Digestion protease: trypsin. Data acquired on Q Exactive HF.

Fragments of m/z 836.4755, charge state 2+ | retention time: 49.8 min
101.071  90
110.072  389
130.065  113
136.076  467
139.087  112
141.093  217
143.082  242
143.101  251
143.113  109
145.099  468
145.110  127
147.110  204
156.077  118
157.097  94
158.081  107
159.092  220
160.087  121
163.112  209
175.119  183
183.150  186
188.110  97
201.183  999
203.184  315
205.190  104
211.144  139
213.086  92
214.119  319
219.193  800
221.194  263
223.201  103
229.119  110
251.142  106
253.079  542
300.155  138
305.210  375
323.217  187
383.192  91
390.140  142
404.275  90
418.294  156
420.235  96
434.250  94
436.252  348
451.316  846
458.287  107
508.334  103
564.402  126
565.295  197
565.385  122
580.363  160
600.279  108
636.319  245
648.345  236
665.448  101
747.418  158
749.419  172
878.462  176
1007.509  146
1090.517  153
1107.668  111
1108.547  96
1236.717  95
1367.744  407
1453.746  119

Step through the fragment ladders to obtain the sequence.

Precursor: m/z 836.4755; charge: 2+; neutral mass: 1670.936 Da.

Series: y; read from: C-terminus; start: water plus a proton (19.018):
y1 451.316: +432.298 = K(+304.21)
y2 564.402: +113.086 = L/I
y3 665.448: +101.046 = T
y? 1107.668: +442.220 = a stretch of undetermined residues
y? 1236.717: +129.049 = E
MH+ - last y ion: 435.23 = M with the terminal +304.21

b series, N-terminal residue first, counted from a proton (1.007):
b1 436.252: +435.245 = M with the terminal +304.21
b2 565.295: +129.043 = E
b4 749.419: +184.124 = a mass that would fit A + L/I
b5 878.462: +129.043 = E
b6 1007.509: +129.047 = E
b7 1108.547: +101.038 = T
Taking water and the last b ion from MH+ leaves 545.39 = a mass that would fit K(+304.21) + L/I

Reading, N- to C-terminus: [+304.2054]-ME<184.124>EETLK[+304.2054] (unresolved stretches are given as masses). L is written for L/I.

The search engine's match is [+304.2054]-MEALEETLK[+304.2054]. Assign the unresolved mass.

Gap 184.124 -> AL (184.121)
Peptide mass: 1670.937 Da (calculated).

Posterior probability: 0.99
Peak labels:
ion	m/z
y1	451.32
y2	564.40
y3	665.45
y7	1107.67
y8	1236.72
b1	436.25
b2	565.30
b4	749.42
b5	878.46
b6	1007.51
b7	1108.55
whole tag	305.21